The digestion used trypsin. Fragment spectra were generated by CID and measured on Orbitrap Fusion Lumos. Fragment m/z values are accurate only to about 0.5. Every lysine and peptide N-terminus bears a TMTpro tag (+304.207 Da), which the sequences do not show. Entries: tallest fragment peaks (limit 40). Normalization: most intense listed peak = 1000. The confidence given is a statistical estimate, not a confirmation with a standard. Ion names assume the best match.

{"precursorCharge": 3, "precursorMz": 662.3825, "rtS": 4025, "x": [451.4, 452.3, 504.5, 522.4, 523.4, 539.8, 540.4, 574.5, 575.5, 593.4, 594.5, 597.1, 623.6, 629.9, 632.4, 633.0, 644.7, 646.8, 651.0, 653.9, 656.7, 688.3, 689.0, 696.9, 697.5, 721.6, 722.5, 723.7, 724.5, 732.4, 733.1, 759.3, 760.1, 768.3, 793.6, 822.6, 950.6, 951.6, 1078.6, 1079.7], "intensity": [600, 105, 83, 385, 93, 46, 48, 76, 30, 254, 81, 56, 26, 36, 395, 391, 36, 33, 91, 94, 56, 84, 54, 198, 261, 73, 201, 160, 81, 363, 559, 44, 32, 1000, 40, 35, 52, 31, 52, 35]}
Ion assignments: 451.4 = y(1), 522.4 = y(2), 593.4 = y(3), 722.5 = y(4), 793.6 = y(5), 633.0 = y(10)^2, 574.5 = b(3), 721.6 = b(4), 822.6 = b(5), 950.6 = b(6), 1078.6 = b(8), 597.1 = b(9)^2, 632.4 = b(10)^2, 696.9 = b(11)^2, 732.4 = b(12)^2, 768.3 = b(13)^2, 623.6 = b(10)-18^2, 504.5 = b(7)^2 or y(2)-18, 452.3 = y(1) M+1, 523.4 = y(2) M+1, 594.5 = y(3) M+1, 951.6 = b(6) M+1, 1079.7 = b(8) M+1
Leading candidate: VAVFTQGANAEAAK [secure]
Modified residues: only the fixed ones; Molecular formula: C76[13C]14H147N19[15N]4O26; Calculated monoisotopic mass: 1984.1239 Da; Precursor mass error: +0.9 ppm; Observed mass: 1984.126 Da